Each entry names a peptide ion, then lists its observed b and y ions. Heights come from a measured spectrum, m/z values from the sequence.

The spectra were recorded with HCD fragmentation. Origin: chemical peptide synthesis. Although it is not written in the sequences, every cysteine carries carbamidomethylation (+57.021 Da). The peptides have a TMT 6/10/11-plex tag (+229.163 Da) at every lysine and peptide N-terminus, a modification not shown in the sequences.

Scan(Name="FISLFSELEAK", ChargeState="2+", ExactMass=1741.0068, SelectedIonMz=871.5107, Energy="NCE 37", mzs=[376.276,377.239,447.313,490.323,576.355,577.355,689.440,690.439,818.482,837.507,905.514,924.539,1052.583,1053.582,1165.667,1166.666,1252.699,1295.708,1365.783,1366.746], intensities=[4800,10000,6299,5498,3401,7002,3301,5498,1300,3301,3799,1700,3701,4700,1300,2300,2900,1899,1500,1899], assignment=["y1","b1","y2","b2","y3","b3","y4","b4","y5","b5","y6","b6","y7","b7","y8","b8","y9","b9","y10","b10"])

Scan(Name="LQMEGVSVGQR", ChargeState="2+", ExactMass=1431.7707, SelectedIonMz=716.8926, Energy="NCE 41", mzs=[175.119,303.178,343.254,360.199,459.267,471.313,546.299,602.353,645.368,702.389,731.396,788.417,831.432,887.486,962.472,974.518,1090.531,1130.608], intensities=[10000,700,6499,1700,1400,8101,1801,2800,400,5801,4199,7700,1300,2800,2000,2600,1801,300], assignment=["y1","y2","b1","y3","y4","b2","y5","b3","y6","y7","b4","b5","y8","b6","y9","b7","y10","b9"])

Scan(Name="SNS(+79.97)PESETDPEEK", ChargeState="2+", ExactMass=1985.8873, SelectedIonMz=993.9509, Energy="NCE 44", mzs=[317.202,376.276,431.245,505.318,634.361,731.414,846.441,1141.461], intensities=[4500,4500,3899,3000,800,10000,400,200], assignment=["b1","y1","b2","y2","y3","y4","y5","b8"])

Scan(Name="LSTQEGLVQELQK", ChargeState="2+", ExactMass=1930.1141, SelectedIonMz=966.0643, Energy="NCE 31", mzs=[343.254,376.276,430.286,487.298,504.334,531.334,617.418,659.393,746.461,788.435,845.457,874.520,958.541,973.588,1057.609,1086.672,1143.693,1185.668,1272.736,1314.710,1400.795,1427.794,1501.842,1555.853,1588.874], intensities=[8999,10000,5000,1000,7998,3999,7002,5000,5000,7002,3999,7998,7002,5000,7002,1000,6001,3000,3000,3999,2000,2000,2000,2000,3999], assignment=["b1","y1","b2","y6^2","y2","b3","y3","b4","y4","b5","b6","y5","b7","y6","b8","y7","y8","b9","y9","b10","y10","b11","y11","b12","y12"])

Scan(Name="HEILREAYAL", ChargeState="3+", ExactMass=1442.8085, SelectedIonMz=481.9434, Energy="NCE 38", mzs=[132.102,184.118,203.139,248.639,305.182,361.724,367.229,439.774,496.272,504.295,539.814,609.356,621.346,656.864,722.440,835.467,1007.584,1078.621,1241.684], intensities=[6001,100,1700,200,300,100,1700,1400,2100,4399,10000,1000,9199,2000,500,500,100,600,200], assignment=["y1","b1^2","y2","b2^2","b3^2","b4^2","b1","b5^2","b2","b6^2","b7^2","b3","b8^2","b9^2","b4","y7","b6","b7","b8"])

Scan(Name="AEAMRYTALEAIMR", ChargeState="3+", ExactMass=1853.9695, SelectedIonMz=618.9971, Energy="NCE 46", mzs=[175.119,301.207,306.159,394.718,419.243,430.250,490.281,501.287,526.773,562.292,618.834,619.323,632.328,683.355,718.874,732.407,803.444,904.492,1067.555,1365.703], intensities=[10000,1600,1200,900,600,3501,2500,3701,700,900,1899,2800,1801,4299,600,1300,1300,1100,900,500], assignment=["y1","b1","y2","b5^2","y3","b2","y4","b3","b7^2","b8^2","b9^2","y5","b4","b10^2","b11^2","y6","y7","y8","y9","b10"])

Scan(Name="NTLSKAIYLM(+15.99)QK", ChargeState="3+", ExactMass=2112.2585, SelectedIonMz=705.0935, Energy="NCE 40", mzs=[344.213,376.276,445.261,501.821,504.334,537.340,558.345,593.882,645.377,651.370,675.413,731.955,764.454,778.468,805.473,927.517,1002.635,1073.672,1111.638,1186.756,1349.819,1462.903], intensities=[3601,4900,3301,5098,3799,10000,2800,8999,2100,600,6802,2400,600,300,200,400,1600,1801,100,1100,700,400], assignment=["b1","y1","b2","b5^2","y2","b6^2","b3","b7^2","b4","y3","b8^2","b9^2","y4","y9^2","b10^2","y5","b5","b6","y7","b7","b8","b9"])